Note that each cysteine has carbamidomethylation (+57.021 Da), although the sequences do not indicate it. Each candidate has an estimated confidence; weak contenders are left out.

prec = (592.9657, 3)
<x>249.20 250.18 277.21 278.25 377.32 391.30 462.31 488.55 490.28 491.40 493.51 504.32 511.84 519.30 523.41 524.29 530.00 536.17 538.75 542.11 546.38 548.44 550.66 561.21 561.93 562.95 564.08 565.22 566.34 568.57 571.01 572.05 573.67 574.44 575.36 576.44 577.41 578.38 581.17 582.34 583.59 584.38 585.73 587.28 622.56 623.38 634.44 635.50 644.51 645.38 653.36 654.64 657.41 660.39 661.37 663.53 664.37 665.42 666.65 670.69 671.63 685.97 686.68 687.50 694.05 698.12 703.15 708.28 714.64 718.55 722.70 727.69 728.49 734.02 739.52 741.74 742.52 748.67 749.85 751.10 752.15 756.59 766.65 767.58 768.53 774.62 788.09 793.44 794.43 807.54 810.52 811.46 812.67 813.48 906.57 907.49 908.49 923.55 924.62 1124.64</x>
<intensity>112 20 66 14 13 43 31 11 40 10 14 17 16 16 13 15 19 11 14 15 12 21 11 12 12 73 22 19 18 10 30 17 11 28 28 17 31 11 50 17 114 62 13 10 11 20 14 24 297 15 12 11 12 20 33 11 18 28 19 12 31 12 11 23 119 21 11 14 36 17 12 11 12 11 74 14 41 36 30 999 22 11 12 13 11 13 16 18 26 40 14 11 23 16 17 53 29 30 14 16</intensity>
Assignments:
a2 249.20
b2 277.21
b3 391.30
b4 490.28
b4 iso1 491.40
y10²⁺ 562.95
y11²⁺ 644.51
y12²⁺ 694.05
y13²⁺ 751.10
Putative IDs:
* YINVYPTDALEVDHK	0.99
Modifications: none
Calculated mass: 1775.8730 Da
Matched intensity: 48%
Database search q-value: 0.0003

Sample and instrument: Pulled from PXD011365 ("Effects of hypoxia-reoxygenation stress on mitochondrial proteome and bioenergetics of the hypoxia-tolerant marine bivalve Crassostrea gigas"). Sample origin: Magallana gigas. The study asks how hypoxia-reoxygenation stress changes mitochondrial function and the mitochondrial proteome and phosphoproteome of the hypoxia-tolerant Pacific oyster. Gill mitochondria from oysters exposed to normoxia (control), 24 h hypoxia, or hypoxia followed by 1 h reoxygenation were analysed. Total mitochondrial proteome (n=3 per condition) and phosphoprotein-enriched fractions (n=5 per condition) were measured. The protein sample was treated with trypsin for digestion. Fragments were measured at unit resolution, so match them within 0.5 m/z.